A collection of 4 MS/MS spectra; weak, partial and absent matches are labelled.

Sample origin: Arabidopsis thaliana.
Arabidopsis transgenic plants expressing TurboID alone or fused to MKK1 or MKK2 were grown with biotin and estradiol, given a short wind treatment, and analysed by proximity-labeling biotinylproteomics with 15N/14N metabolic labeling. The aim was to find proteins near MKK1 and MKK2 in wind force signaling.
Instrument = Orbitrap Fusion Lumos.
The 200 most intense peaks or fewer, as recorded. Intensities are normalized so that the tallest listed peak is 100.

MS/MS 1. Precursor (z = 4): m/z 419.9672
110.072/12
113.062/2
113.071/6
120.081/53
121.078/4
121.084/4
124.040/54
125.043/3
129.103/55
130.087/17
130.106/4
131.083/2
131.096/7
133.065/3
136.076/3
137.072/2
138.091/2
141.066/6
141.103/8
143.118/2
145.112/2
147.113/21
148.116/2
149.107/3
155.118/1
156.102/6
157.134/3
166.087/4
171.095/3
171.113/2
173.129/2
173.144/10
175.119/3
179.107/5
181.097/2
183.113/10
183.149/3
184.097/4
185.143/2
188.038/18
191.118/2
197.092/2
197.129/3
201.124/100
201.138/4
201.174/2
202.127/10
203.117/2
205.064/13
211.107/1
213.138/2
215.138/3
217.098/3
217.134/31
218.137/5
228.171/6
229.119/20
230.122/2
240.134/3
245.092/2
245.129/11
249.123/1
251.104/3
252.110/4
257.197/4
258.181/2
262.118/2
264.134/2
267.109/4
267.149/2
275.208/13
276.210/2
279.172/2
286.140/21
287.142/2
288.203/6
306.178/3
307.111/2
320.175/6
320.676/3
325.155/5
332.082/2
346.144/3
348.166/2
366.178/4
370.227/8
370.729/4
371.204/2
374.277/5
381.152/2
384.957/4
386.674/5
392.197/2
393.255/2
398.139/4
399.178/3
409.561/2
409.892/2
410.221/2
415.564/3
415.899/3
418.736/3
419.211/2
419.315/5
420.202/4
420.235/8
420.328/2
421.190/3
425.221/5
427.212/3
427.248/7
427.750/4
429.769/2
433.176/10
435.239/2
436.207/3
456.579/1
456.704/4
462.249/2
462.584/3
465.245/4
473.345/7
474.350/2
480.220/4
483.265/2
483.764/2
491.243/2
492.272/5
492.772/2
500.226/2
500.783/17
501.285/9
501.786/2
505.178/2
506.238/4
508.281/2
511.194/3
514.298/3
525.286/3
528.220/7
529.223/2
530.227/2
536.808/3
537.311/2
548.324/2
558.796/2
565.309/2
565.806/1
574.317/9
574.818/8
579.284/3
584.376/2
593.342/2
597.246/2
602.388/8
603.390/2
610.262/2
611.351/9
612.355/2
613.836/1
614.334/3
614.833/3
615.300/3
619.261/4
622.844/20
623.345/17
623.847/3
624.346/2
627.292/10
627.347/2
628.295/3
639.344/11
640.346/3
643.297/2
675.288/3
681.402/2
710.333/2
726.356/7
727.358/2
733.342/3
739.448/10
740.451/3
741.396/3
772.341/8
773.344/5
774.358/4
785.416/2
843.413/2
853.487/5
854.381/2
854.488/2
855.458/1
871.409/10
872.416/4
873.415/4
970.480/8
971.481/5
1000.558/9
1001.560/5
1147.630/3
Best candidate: DLGM(+15.99)PFFNHEVVKK
Confidence: confident, 99%
Annotation: 201.124 is a2; 129.103 is y1-H2O; 120.081 is Imm-F; 217.134 is internal-PF-CO; 147.113 is y1; 286.140 is b3; 622.844 is y10²⁺; 229.119 is b2; 623.345 is y10²⁺ isotope; 500.783 is y8²⁺; 130.087 is y1-NH3; 205.064 is internal-GM(+15.99); 275.208 is y2; 110.072 is Imm-H; 245.129 is internal-PF; 433.176 is b4; 739.448 is y6; 202.127 is a2 isotope; 574.317 is y9²⁺; 1000.558 is y8; 501.285 is y8²⁺ isotope; 602.388 is y5; 574.818 is y9²⁺ isotope; 772.341 is internal-PFFNHE; 370.227 is y6²⁺; 427.248 is y7²⁺; 528.220 is internal-FNHE; 473.345 is y4; 228.171 is internal-VK; 853.487 is y7; 374.277 is y3; 1001.560 is y8 isotope; 492.272 is y8-NH3²⁺; 218.137 is internal-PF-CO isotope; 773.344 is internal-PFFNHE isotope; 465.245 is internal-HEVV; 774.358 is internal-PFFNHE 2nd isotope; 506.238 is internal-PFFN; 257.197 is y2-H2O; 366.178 is internal-HEV; 121.084 is Imm-F isotope; 427.750 is y7²⁺ isotope; 130.106 is y1-H2O isotope; 267.109 is internal-HE; 252.110 is internal-NH; 480.220 is internal-NHEV; 370.729 is y6²⁺ isotope; 623.847 is y10²⁺ 2nd isotope; 740.451 is y6 isotope; 415.899 is y10³⁺ isotope; 614.334 is y10-NH3²⁺; 217.098 is internal-M(+15.99)P-CO; 399.178 is internal-FNH; 1147.630 is y9; 415.564 is y10³⁺; 614.833 is y10-NH3²⁺ isotope; 530.227 is b5; 603.390 is y5 isotope; 854.488 is y7 isotope; 501.786 is y8²⁺ 2nd isotope; 230.122 is b2 isotope; 262.118 is internal-FN; 624.346 is y10²⁺ 3rd isotope; 492.772 is y8-NH3²⁺ isotope; 287.142 is b3 isotope; 643.297 is internal-PFFNH; 381.152 is internal-NHE; 529.223 is internal-FNHE isotope; 143.118 is internal-LG-CO; 245.092 is internal-M(+15.99)P; 348.166 is internal-HEV-H2O; 565.309 is y9-H2O²⁺; 392.197 is internal-PFF; 474.350 is y4 isotope; 258.181 is y2-NH3; 171.113 is internal-LG; 148.116 is y1 isotope; 584.376 is y5-H2O; 276.210 is y2 isotope; 565.806 is y9-H2O²⁺ isotope; 613.836 is y10-H2O²⁺; 211.107 is b2-H2O

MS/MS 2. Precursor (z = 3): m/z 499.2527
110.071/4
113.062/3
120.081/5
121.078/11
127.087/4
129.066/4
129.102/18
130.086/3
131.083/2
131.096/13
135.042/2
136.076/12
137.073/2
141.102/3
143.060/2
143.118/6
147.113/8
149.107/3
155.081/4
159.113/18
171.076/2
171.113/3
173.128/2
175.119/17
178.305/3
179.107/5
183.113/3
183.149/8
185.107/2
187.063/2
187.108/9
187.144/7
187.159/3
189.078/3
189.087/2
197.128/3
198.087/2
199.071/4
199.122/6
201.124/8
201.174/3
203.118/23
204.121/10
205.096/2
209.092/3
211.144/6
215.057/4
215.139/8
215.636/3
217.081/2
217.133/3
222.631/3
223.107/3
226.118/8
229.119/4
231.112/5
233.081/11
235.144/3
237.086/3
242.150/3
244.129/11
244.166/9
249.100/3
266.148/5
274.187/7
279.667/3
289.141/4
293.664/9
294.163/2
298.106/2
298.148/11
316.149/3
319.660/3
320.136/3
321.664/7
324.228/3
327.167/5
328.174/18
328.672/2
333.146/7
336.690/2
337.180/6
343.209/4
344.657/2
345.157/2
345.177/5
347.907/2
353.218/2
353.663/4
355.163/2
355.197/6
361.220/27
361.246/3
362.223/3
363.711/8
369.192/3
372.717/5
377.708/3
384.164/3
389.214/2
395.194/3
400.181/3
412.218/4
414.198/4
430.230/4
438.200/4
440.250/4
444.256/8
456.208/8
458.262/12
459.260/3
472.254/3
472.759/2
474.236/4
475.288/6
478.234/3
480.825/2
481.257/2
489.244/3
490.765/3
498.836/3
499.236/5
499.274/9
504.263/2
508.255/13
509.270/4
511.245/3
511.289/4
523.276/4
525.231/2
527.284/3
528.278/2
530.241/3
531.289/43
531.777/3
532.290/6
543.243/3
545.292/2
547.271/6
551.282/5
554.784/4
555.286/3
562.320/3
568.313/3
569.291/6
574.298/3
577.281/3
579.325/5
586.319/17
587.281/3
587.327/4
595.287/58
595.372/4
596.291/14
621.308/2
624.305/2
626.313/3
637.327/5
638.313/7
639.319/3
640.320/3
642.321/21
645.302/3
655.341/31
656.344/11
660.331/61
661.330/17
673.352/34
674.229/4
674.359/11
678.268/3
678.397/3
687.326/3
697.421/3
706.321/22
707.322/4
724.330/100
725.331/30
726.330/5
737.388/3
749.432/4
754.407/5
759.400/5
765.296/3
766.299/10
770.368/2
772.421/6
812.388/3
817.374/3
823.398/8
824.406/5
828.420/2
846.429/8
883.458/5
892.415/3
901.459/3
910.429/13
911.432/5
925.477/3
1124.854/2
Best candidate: DKTLQSVESM(+15.99)SVR
Confidence: confident, 99%
Annotation: 724.330 is y6; 660.331 is y6-CH4SO; 595.287 is y5; 531.289 is y5-CH4SO; 673.352 is b6; 655.341 is b6-H2O; 725.331 is y6 isotope; 361.220 is y3; 706.321 is y6-H2O; 328.174 is b6-H2O²⁺; 159.113 is internal-SV-CO; 175.119 is y1; 586.319 is b5; 661.330 is y6-CH4SO isotope; 596.291 is y5 isotope; 508.255 is y4; 910.429 is y8; 458.262 is b4; 674.359 is b6 isotope; 656.344 is b6-H2O isotope; 244.129 is b2; 298.148 is y5²⁺; 187.108 is internal-SV; 293.664 is b5²⁺; 201.124 is internal-VE-CO; 215.139 is internal-TL; 226.118 is b2-H2O; 823.398 is y7; 846.429 is y8-CH4SO; 444.256 is y4-CH4SO; 187.144 is internal-TL-CO; 274.187 is y2; 772.421 is b7; 569.291 is b5-NH3; 337.180 is b6²⁺; 532.290 is y5-CH4SO isotope; 759.400 is y7-CH4SO; 754.407 is b7-H2O; 266.148 is y5-CH4SO²⁺; 345.177 is b3; 327.167 is b3-H2O; 726.330 is y6 2nd isotope; 883.458 is b8-H2O; 911.432 is y8 isotope; 824.406 is y7 isotope; 707.322 is y6-H2O isotope; 343.209 is y3-H2O; 229.119 is internal-VE; 440.250 is b4-H2O; 430.230 is internal-TLQS; 587.327 is b5 isotope; 199.071 is internal-ES-H2O; 353.663 is y6-H2O²⁺; 289.141 is y5-H2O²⁺; 901.459 is b8; 892.415 is y8-H2O; 362.223 is y3 isotope; 242.150 is internal-LQ; 577.281 is y5-H2O; 377.708 is b7-H2O²⁺; 568.313 is b5-H2O; 316.149 is internal-SVE; 197.128 is internal-TL-H2O; 459.260 is b4 isotope; 328.672 is b6-H2O²⁺ isotope; 217.081 is internal-ES; 189.087 is internal-ES-CO; 294.163 is b5²⁺ isotope

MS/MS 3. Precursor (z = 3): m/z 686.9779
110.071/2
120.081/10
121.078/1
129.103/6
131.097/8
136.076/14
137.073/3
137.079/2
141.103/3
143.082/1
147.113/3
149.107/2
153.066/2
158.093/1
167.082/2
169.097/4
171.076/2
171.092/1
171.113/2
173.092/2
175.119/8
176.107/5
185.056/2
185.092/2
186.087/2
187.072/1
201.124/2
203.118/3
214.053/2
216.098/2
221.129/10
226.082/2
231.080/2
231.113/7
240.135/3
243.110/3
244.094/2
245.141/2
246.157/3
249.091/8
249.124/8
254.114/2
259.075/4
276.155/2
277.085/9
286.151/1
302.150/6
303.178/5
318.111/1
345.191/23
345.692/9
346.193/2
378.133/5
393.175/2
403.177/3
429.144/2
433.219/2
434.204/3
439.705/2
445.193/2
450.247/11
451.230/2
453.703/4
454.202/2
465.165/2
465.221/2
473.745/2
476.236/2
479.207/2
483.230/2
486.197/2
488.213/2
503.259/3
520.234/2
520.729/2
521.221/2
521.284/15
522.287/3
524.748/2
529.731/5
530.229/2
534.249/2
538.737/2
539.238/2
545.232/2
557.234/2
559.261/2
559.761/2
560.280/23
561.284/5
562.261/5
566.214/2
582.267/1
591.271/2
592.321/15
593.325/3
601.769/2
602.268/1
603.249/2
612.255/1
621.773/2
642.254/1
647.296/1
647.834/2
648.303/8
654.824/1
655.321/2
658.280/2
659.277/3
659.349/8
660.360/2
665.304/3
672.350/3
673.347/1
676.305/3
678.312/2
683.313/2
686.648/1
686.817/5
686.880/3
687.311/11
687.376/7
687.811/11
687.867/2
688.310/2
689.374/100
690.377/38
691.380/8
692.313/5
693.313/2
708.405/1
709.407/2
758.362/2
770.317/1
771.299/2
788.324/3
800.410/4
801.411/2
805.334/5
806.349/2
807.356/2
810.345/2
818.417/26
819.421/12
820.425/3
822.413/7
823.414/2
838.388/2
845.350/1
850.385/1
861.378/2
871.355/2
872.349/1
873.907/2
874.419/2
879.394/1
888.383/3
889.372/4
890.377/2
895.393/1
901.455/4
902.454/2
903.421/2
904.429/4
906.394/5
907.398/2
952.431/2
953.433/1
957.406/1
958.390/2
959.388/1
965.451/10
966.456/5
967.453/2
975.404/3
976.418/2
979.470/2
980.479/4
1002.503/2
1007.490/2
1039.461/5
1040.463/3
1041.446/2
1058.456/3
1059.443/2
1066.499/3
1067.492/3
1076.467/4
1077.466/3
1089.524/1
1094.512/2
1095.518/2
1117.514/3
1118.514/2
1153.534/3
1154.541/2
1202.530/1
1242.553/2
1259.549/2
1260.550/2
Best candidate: FTANQNETSTM(+15.99)EPAAFQR
Confidence: confident, 99%
Annotation: 689.374 is y6; 690.377 is y6 isotope; 818.417 is y7; 345.191 is y6²⁺; 521.284 is y4; 592.321 is y5; 819.421 is y7 isotope; 450.247 is y3; 965.451 is y8; 120.081 is Imm-F; 221.129 is a2; 277.085 is internal-M(+15.99)E; 345.692 is y6²⁺ isotope; 175.119 is y1; 648.303 is a6; 249.124 is b2; 691.380 is y6 2nd isotope; 249.091 is internal-TM(+15.99); 231.113 is b2-H2O; 302.150 is b3-H2O; 303.178 is y2; 692.313 is y12²⁺; 966.456 is y8 isotope; 562.261 is b5; 378.133 is internal-TM(+15.99)E; 906.394 is b8; 901.455 is y8-CH4SO; 889.372 is b8-NH3; 169.097 is internal-PA; 800.410 is y7-H2O; 1076.467 is b10-H2O; 259.075 is internal-M(+15.99)E-H2O; 593.325 is y5 isotope; 1153.534 is y10; 788.324 is b7-NH3; 522.287 is y4 isotope; 1077.466 is b10-H2O isotope; 1066.499 is y9; 672.350 is y6-NH3; 659.277 is b6-NH3; 434.204 is b4; 676.305 is b6; 1067.492 is y9 isotope; 243.110 is internal-NQ; 820.425 is y7 2nd isotope; 141.103 is internal-PA-CO; 240.135 is internal-PAA; 888.383 is b8-H2O; 186.087 is internal-AN; 545.232 is b5-NH3; 244.094 is internal-NE; 801.411 is y7-H2O isotope; 483.230 is y8²⁺; 346.193 is y6²⁺ 2nd isotope; 1154.541 is y10 isotope; 451.230 is y8-CH4SO²⁺; 967.453 is y8 2nd isotope; 907.398 is b8 isotope; 465.165 is internal-STM(+15.99)E; 861.378 is y15-H2O²⁺; 890.377 is b8-NH3 isotope; 1002.503 is y9-CH4SO; 902.454 is y8-CH4SO isotope; 231.080 is internal-TM(+15.99)-H2O; 173.092 is internal-TA; 486.197 is internal-NQNE; 524.748 is y9-H2O²⁺; 433.219 is y3-NH3; 683.313 is y12-H2O²⁺; 216.098 is internal-NE-CO; 226.082 is internal-NE-H2O; 1089.524 is y10-CH4SO; 673.347 is y6-NH3 isotope; 158.093 is y1-NH3; 143.082 is internal-AA; 286.151 is y2-NH3

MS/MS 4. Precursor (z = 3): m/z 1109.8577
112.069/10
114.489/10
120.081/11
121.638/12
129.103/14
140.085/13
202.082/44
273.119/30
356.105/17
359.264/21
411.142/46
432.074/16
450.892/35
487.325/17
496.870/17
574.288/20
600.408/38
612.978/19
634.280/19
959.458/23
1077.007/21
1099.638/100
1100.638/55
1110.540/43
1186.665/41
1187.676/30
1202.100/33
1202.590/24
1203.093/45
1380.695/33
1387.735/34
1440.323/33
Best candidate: unknown